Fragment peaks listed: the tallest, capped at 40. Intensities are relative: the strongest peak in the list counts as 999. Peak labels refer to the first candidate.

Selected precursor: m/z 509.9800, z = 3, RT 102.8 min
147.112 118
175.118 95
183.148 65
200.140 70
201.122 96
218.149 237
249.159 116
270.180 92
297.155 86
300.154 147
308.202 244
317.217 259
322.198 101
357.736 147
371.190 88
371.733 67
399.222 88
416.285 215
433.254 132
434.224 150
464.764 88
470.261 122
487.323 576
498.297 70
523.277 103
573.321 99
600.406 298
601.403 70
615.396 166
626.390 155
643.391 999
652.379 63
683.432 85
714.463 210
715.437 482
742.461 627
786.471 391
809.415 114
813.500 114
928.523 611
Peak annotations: {"147.112": "y1 +K", "218.149": "y2 +A", "317.217": "y3 +V", "416.285": "y4 +V", "487.323": "y5 +A", "600.406": "y6 +I", "715.437": "y7 +D", "786.471": "y8 +A", "626.390": "y12^2+", "433.254": "b3 +YLR", "643.391": "b5 +PL", "322.198": "b5^2+", "742.461": "b6 +V", "371.733": "b6^2+", "813.500": "b7 +A", "928.523": "b8 +D", "464.764": "b8^2+", "200.140": "y2-18", "201.122": "y2-17", "249.159": "a2", "615.396": "a5", "714.463": "a6", "270.180": "int. AVV", "300.154": "int. ADI", "371.190": "int. ADIA", "399.222": "int. LVAD"}
Proposed peptide: YLRPLVADIAVVAK
Confidence: 0.99
Mods: none
Molecular formula: C72H122N18O18
Error: -0.2 ppm
Matched intensity: 81%
Bonds covered: 11 of 13

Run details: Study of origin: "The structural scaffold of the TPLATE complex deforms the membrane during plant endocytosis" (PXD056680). The biological source of the sample is Arabidopsis thaliana. Purified TPLATE complex crosslinked with DSSO in solution, reduced, alkylated, Trypsin/LysC digested; nanoLC on 50 cm μPAC C18 column, Orbitrap Fusion Lumos data-dependent acquisition with stepped HCD. The protease here was trypsin.